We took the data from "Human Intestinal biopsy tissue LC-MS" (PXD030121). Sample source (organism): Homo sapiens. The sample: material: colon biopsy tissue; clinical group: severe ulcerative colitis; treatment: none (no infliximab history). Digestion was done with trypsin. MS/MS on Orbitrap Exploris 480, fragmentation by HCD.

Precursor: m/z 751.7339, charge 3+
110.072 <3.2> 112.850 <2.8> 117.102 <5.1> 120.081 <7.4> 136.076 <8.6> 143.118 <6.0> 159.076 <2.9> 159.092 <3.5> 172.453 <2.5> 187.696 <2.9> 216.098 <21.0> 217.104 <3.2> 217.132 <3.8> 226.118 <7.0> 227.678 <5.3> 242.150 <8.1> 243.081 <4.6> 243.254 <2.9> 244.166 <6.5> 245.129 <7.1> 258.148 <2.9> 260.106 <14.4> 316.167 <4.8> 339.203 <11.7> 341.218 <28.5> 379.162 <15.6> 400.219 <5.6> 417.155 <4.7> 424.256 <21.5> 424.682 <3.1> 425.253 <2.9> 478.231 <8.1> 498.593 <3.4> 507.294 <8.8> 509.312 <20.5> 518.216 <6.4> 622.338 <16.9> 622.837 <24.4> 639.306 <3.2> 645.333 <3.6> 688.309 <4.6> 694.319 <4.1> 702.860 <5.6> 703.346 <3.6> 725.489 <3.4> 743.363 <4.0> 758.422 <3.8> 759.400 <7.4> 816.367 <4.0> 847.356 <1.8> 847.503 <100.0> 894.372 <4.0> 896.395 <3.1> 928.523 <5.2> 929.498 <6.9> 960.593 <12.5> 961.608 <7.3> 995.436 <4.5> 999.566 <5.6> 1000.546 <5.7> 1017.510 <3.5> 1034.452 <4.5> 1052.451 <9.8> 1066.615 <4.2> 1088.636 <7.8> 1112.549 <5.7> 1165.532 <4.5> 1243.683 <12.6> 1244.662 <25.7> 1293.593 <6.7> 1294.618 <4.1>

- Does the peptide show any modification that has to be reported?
  Yes. Present: carbamidomethylation on C5.

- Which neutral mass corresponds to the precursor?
  Subtract 1.00728 from the m/z and multiply the result by 3: 2252.180 Da.

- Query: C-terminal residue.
  Lysine [K].

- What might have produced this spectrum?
  SQYVC(cam)QQTGLQIPQLPAPPK (confidence 90%)

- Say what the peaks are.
  136.076 -> imm. Y, 159.076 -> internal-TG, 216.098 -> b2, 226.118 -> internal-PQ, 242.150 -> internal-LQ, 244.166 -> y2, 260.106 -> internal-VC(cam), 339.203 -> internal-QIP, 341.218 -> y3, 379.162 -> b3, 400.219 -> internal-QTGL, 417.155 -> internal-C(cam)QQ, 424.256 -> y8(2+), 478.231 -> b4, 507.294 -> internal-PQLPA, 509.312 -> y5, 847.503 -> y8, 894.372 -> b7, 929.498 -> y17-NH3(2+), 960.593 -> y9, 995.436 -> b8, 1052.451 -> b9, 1088.636 -> y10, 1165.532 -> b10, 1293.593 -> b11